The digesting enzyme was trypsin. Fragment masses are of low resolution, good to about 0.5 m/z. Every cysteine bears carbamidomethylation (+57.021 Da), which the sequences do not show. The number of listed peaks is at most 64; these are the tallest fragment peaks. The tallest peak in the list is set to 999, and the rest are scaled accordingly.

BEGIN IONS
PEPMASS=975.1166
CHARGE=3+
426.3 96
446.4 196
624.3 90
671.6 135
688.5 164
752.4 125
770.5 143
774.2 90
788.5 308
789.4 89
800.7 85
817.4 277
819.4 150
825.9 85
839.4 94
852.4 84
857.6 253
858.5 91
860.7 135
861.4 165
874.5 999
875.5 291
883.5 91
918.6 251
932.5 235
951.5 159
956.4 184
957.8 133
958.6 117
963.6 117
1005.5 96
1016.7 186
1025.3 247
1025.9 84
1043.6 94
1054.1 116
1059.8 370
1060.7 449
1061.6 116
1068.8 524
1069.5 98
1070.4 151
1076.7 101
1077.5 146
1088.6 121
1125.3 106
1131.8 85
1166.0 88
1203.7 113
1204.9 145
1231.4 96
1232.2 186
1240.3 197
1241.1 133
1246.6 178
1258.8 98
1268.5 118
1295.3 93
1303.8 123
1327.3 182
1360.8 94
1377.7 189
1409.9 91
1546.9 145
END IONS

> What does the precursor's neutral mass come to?
2922.328 Da, the result of (m/z minus 1.00728) times 3.

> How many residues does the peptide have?
28 residues long.

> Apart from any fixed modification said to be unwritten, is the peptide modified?
No reportable modification.

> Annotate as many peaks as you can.
446.4 [y5+], 688.5 [y7+], 817.4 [y8+], 874.5 [y9+], 1060.7 [y10+], 1246.6 [y12+], 1377.7 [y13+], 918.6 [y17++], 1025.3 [y19++], 1068.8 [y20++], 1125.3 [y21++], 788.5 [b8+], 1088.6 [b11+], 1203.7 [b12+], 1546.9 [b15+], 774.2 [b15++], 839.4 [b16++], 932.5 [b18++], 1054.1 [b20++], 1268.5 [b24++], 1303.8 [b25++], 1360.8 [b26++], 1043.6 [y10-NH3+], 1059.8 [y20-H2O++], 426.3 [b5-H2O+], 770.5 [b8-H2O+], 789.4 [b8+ M+1], 1061.6 [y10+ M+1]

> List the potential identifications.
GVSSIACISVNDPFVMDAWGENQGANGK 99%

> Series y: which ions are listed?
y5, y7, y8, y9, y10, y12, y13, y17, y19, y20 and y21.